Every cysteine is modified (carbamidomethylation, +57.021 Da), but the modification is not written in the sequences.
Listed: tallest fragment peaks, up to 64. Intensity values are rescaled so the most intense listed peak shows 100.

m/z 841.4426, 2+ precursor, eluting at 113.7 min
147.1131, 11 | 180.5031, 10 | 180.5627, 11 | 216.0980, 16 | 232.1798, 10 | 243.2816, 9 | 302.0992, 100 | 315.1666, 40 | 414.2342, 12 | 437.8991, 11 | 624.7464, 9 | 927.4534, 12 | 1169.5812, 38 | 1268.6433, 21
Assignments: 147.1131: y1 +K, 1169.5812: y9, 1268.6433: y10 +V, 216.0980: b2 +NT, 315.1666: b3 +V, 414.2342: b4 +V
Sequences that fit: {"NTVVVNQIYDEIFK": "90%"}
Monoisotopic mass: 1680.8723 Da; Mass error: -1.0 ppm; Intensity explained: 44%; Cleavages seen: 5 of 13; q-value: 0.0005; Precursor neutral mass: 1680.871 Da; Residues whose order the peaks leave open: N1-T2, N6-F13

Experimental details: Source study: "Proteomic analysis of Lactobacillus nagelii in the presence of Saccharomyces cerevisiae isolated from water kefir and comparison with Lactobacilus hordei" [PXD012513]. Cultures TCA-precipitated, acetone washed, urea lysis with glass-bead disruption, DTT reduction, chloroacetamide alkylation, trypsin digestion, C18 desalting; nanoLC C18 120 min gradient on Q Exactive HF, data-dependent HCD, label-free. Conditions of this sample: organism: Liquorilactobacillus hordei; strain: TMW 1.1822; material: whole culture cells; treatment: none (single culture); time: 10 hour; medium: water kefir medium. Proteins were proteolysed with trypsin. Run on Q Exactive HF, fragmented with HCD.